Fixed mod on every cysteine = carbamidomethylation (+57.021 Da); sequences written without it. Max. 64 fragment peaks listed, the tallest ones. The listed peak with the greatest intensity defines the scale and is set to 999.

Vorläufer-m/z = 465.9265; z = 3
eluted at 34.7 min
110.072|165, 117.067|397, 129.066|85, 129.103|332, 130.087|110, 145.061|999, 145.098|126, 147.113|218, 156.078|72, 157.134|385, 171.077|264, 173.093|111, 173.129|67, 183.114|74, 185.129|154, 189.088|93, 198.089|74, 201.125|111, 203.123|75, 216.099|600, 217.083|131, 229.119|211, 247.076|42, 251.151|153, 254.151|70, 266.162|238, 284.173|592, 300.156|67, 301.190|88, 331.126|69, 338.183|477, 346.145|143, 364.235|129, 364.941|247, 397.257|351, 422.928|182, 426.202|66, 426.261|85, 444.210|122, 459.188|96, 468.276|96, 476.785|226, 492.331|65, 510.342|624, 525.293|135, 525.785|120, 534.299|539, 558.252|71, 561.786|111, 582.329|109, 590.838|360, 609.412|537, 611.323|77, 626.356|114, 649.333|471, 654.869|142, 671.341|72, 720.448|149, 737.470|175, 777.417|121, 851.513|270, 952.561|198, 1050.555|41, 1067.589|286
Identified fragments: {"immonium H": 110.07, "a2": 117.07, "internal GA": 129.07, "y1-H2O": 129.10, "y1-NH3": 130.09, "b2": 145.06, "y1": 147.11, "internal AL-CO": 157.13, "internal AL": 185.13, "internal DT-CO": 189.09, "b3-H2O": 198.09, "internal LD-CO": 201.13, "b3": 216.10, "internal DT": 217.08, "internal LD": 229.12, "internal LH": 251.15, "y2-H2O": 266.16, "y2": 284.17, "internal ALD": 300.16, "internal DTN": 331.13, "internal LLH": 364.24, "y3": 397.26, "b5-H2O": 426.20, "y7^2": 426.26, "b5": 444.21, "internal DTNQ": 459.19, "y8-NH3^2": 468.28, "y8^2": 476.79, "y4-H2O": 492.33, "y4": 510.34, "y9-H2O^2": 525.29, "y9-NH3^2": 525.79, "y9^2": 534.30, "y10-NH3^2": 582.33, "y10^2": 590.84, "y5": 609.41, "y11^2": 626.36, "y12^2": 654.87, "y6-NH3": 720.45, "y6": 737.47, "y7": 851.51, "y8": 952.56, "y9-NH3": 1050.56, "y9": 1067.59}
Putative peptide: SGALDTNQVLLHK (0.99)
Monoisotopic mass: 1394.7518 Da
Error: +4.2 ppm
Intensity explained: 78%
Bond coverage: 12 of 12
Protein match: Neurotrophin receptor-interacting factor homolog (ZNF274, Q96GC6)
Position in protein: 431-443
Measured neutral mass: 1394.758 Da
Order not shown by the fragments: none

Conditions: Sample source (organism): Homo sapiens. The fragments were produced by HCD.